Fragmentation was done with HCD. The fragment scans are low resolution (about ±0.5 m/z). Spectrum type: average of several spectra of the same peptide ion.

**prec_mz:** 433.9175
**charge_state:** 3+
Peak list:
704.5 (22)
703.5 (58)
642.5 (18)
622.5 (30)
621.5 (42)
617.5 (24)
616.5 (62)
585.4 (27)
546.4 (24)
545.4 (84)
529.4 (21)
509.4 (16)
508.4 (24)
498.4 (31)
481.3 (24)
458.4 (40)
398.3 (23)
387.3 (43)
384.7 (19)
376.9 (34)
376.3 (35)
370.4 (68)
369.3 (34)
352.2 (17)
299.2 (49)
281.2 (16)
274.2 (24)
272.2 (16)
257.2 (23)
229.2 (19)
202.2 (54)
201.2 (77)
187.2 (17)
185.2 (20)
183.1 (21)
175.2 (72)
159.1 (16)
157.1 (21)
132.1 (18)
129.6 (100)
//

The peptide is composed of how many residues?
The peptide has 13 residues.

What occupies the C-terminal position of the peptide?
Arginine, R.

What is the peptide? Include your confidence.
{"AKPSNVSASAIVR": "very high, 99%"}

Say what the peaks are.
157.1 y1-H2O | 175.2 y1 | 257.2 y2-NH3 | 274.2 y2 | 299.2 b6++ | 352.2 y7++ | 369.3 y3-H2O or b8-H2O++ | 387.3 y3 | 458.4 y4 | 481.3 b5-NH3 | 498.4 b5 | 545.4 y5 | 546.4 y5 isotope | 616.5 y6 | 617.5 y6 isotope | 703.5 y7 | 704.5 y7 isotope

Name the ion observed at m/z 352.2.
m/z 352.2 is identified as y7++, representing the last 7 residues (SASAIVR), charge 2+.

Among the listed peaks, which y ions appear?
y1, y2, y3, y4, y5, y6 and y7.

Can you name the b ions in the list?
b5 and b6.